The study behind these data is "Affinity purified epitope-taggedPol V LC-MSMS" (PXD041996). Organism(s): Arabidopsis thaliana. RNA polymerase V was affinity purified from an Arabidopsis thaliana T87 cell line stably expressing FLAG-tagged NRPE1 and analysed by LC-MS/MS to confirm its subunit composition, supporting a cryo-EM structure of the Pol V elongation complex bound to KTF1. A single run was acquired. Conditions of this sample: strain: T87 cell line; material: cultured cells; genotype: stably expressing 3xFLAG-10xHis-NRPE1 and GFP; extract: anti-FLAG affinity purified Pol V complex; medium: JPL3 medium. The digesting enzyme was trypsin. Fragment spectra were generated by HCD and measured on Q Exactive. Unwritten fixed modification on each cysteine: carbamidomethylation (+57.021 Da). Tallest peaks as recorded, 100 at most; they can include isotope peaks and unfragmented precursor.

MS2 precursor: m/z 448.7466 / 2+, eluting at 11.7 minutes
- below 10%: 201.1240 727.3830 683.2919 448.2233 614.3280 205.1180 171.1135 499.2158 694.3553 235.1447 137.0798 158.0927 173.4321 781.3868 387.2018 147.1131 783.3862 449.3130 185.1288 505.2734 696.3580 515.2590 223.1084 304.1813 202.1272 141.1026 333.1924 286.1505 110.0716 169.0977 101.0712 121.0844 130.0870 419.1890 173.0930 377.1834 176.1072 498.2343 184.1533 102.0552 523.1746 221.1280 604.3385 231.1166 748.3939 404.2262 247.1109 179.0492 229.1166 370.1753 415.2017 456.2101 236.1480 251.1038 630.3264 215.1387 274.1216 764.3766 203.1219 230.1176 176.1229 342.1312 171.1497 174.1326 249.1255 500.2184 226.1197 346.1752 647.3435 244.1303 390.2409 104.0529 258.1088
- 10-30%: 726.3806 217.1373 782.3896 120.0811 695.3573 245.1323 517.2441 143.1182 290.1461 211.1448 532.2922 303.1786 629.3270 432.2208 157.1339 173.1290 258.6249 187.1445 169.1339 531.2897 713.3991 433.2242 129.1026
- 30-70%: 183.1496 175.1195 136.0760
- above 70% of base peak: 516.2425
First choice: VAPLPEDR
Reliability: confident, 99%
PTMs: none
Precursor mass error: +2.6 ppm
Backbone bonds with an ion: 6 of 7
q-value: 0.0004
Observed mass: 895.479 Da
Marked peaks: 102.0552 is immonium E, 143.1182 is a2, 158.0927 is y1-NH3, 171.1135 is b2, 175.1195 is y1, 176.1229 is y1 M+1, 258.6249 is y4²⁺, 290.1461 is y2, 342.1312 is int PED, 419.1890 is y3, 498.2343 is y4-H2O, 499.2158 is y4-NH3, 500.2184 is y4-NH3 M+1, 516.2425 is y4, 517.2441 is y4 M+1, 629.3270 is y5, 630.3264 is y5 M+1, 726.3806 is y6, 727.3830 is y6 M+1